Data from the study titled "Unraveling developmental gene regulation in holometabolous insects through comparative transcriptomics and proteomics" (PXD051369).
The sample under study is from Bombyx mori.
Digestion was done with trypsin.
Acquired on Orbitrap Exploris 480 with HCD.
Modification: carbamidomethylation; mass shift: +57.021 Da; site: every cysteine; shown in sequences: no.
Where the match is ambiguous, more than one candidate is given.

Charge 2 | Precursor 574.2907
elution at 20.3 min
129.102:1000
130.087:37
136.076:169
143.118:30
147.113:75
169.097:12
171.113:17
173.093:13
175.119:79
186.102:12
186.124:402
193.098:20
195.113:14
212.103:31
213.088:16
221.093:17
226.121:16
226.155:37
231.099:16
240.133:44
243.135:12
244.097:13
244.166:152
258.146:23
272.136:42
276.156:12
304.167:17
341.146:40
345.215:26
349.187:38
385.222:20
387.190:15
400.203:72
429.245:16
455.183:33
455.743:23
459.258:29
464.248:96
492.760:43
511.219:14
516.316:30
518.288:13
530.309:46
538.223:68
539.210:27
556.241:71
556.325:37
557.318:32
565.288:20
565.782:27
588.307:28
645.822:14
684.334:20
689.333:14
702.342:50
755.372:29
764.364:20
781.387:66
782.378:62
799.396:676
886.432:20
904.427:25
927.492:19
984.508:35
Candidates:
1. YGKPNENTPK	0.99
PTMs: none | Elemental formula: C50H78N14O17 | Calculated mass: 1146.5669 Da | Matched intensity: 82% | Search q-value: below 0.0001 | Protein match: Uncharacterized protein (101744752, A0A8R1WGY3) | Protein positions: 400-409 | Precursor neutral mass: 1146.567 Da
Assignments: y1-H2O = 129.102, y1-NH3 = 130.087, imm(Y) = 136.076, y1 = 147.113, int GK = 186.124, a2 = 193.098, int PN = 212.103, b2 = 221.093, y2-H2O = 226.155, y2 = 244.166, b5-NH3++ = 272.136, int PNE = 341.146, y3 = 345.215, b3 = 349.187, y7++ = 400.203, y8-NH3++ = 455.743, y4 = 459.258, y8++ = 464.248, y9++ = 492.760, int PNENT = 556.241, p-H2O++ = 565.288, p-NH3++ = 565.782, y5 = 588.307, y6-H2O = 684.334, b6 = 689.333, y6 = 702.342, y7-H2O = 781.387, y7-NH3 = 782.378, y7 = 799.396, b8 = 904.427, y8 = 927.492, y9 = 984.508